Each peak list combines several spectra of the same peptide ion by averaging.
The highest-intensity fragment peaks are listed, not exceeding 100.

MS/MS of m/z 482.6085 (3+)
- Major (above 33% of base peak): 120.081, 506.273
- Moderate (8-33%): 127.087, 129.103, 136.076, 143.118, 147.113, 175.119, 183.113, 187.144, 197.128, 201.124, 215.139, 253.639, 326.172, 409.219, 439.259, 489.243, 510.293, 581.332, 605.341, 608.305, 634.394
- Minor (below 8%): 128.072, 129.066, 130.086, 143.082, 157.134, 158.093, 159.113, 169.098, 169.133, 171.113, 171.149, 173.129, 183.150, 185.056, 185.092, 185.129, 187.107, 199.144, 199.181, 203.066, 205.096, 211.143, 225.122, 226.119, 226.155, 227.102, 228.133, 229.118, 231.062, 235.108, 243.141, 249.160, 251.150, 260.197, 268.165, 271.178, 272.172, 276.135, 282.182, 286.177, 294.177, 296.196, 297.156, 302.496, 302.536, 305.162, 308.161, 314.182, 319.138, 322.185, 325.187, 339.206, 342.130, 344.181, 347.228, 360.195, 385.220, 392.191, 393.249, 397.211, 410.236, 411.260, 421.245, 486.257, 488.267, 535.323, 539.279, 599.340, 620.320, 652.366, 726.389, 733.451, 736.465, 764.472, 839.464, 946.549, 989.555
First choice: EIT(carb)IAAAKVPSFR (0.99)
Molecular formula: C65H108N18O19
Source protein: DNA-binding protein HU-beta (hupB, P0ACF4)
Protein's organism: Escherichia coli
Order not shown by the fragments: E1-I4, A5-K8
Explained peaks: [(506.273, "y4"), (120.081, "imm(F)"), (215.139, "a2"), (605.341, "y5"), (253.639, "y4^2"), (175.119, "y1"), (197.128, "int. VP"), (409.219, "y3"), (489.243, "y4-17"), (510.293, "b10-18^2"), (157.134, "int. IA-28"), (185.129, "int. IA"), (488.267, "y4-18"), (225.122, "b2-18"), (169.133, "int. VP-28"), (305.162, "y2-17"), (946.549, "y9"), (143.082, "int. AA"), (185.092, "int. PS"), (322.185, "y2"), (158.093, "y1-17"), (392.191, "y3-17"), (271.178, "int. AAK"), (421.245, "b8^2"), (235.108, "int. SF")]

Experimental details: Species sampled: Escherichia coli. Frag. method: HCD.